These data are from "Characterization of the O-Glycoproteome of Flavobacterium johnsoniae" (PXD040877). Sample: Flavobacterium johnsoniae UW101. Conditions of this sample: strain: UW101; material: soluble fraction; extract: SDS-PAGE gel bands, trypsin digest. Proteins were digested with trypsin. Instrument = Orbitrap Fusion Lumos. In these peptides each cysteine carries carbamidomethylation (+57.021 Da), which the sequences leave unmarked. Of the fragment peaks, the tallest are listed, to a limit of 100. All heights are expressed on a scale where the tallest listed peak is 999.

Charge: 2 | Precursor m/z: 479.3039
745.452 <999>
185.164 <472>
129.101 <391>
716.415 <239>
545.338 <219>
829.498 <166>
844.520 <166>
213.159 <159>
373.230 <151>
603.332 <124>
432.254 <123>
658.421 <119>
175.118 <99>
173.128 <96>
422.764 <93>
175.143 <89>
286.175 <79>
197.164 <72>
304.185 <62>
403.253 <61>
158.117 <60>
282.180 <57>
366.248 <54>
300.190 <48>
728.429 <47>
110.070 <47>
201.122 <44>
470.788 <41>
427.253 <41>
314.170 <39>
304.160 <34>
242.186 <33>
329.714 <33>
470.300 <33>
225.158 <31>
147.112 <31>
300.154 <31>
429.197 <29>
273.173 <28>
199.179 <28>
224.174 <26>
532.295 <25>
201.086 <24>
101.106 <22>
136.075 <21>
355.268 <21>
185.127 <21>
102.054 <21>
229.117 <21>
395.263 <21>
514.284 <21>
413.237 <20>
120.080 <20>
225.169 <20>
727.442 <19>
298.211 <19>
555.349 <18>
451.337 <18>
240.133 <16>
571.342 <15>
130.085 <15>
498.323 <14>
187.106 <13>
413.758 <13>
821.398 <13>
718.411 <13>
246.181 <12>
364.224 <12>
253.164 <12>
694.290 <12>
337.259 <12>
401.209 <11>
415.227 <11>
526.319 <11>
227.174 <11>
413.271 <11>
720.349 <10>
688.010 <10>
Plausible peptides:
1. IVSLIKER (confidence 99%)
Modifications: none; Formula: C43H80N12O12; Precursor error: -9.0 ppm; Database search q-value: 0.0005; Protein match: Glutamate--tRNA ligase (gltX, A5FL73); Species: Flavobacterium johnsoniae
Annotation: 101.106: imm K | 102.054: imm E | 173.128: int. SL-CO | 175.118: y1 | 185.164: a2 | 187.106: int. VS | 199.179: int. LI-CO | 201.122: int. SL | 213.159: b2 | 227.174: int. LI | 242.186: int. IK | 273.173: y4++ | 282.180: b3-H2O | 300.190: b3 | 304.160: y2 | 329.714: y5++ | 355.268: int. LIK | 364.224: y6-H2O++ | 373.230: y6++ | 395.263: b4-H2O | 413.271: b4 | 413.758: y7-H2O++ | 415.227: y3-NH3 | 422.764: y7++ | 432.254: y3 | 470.300: p-H2O++ | 470.788: p-NH3++ | 545.338: y4 | 658.421: y5 | 727.442: y6-H2O | 728.429: y6-NH3 | 745.452: y6 | 844.520: y7